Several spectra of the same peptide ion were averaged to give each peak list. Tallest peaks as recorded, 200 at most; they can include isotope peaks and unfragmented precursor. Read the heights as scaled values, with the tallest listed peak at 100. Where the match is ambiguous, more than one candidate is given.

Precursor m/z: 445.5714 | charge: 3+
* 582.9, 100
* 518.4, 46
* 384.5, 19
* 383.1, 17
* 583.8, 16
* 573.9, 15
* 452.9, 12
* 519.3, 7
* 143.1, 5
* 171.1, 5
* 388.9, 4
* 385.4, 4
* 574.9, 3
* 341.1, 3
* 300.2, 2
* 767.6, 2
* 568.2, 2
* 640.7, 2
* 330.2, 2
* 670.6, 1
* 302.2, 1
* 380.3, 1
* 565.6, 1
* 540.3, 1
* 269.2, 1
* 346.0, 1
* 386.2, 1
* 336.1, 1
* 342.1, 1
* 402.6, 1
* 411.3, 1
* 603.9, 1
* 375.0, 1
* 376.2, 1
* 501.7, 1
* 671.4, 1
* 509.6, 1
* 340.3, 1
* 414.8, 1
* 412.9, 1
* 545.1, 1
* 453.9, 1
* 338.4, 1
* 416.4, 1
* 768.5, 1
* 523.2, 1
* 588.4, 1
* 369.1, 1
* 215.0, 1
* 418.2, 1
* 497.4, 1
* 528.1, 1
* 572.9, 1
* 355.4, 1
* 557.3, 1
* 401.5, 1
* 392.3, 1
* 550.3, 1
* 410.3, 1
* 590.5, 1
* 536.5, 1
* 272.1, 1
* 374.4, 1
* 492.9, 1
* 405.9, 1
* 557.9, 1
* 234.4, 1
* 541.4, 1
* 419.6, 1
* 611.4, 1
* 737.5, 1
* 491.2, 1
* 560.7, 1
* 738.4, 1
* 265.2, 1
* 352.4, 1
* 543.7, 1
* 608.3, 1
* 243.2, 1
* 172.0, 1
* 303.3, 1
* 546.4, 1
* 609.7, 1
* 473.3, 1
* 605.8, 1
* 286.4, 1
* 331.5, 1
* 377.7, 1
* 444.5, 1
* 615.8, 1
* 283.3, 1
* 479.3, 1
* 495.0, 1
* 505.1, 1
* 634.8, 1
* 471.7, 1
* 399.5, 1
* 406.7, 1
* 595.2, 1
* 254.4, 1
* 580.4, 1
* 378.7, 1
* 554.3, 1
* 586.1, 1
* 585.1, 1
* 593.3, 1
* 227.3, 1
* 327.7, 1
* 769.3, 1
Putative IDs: {"GLEMHPLERPR": "99%"}
Molecular formula: C57H95N19O16S; Intensity explained: 70%; Bond coverage: 4 of 10
Assignments: 582.9 [y9++] | 518.4 [y8++] | 384.5 [y6++] | 383.1 [y9-H2O+++] | 573.9 [y9-H2O++] | 452.9 [y7++] | 143.1 [a2] | 171.1 [b2] | 300.2 [b3] | 767.6 [y6] | 568.2 [b5] | 768.5 [y6 iso1]

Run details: The sample was taken from Escherichia coli. For these spectra the fragmentation method was CID. Low-resolution MS/MS; allow 0.5 m/z on fragment masses.